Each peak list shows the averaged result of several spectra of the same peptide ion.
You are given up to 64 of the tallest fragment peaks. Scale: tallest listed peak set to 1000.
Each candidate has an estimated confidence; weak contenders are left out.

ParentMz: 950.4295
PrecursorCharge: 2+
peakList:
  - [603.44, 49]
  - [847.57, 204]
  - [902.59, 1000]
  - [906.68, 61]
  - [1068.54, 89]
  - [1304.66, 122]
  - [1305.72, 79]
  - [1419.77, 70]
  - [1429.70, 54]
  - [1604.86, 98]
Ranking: {"S(+79.97)KGKDDINDIMNDLNK": 0.90}
Backbone bonds with an ion: 5 of 15; Order not fixed by the main ion series: S1-K2, G3-K4, D6-D9, I10-M11, N12-K16
Peak assignments: 603.44 -> y5; 847.57 -> y7; 1068.54 -> b10-H3PO4; 1304.66 -> y11; 1305.72 -> y11 iso1; 1419.77 -> y12; 1604.86 -> y14

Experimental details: Sample organism: Plasmodium falciparum. Ions fragmented via CID. Low-resolution MS/MS; allow 0.5 m/z on fragment masses.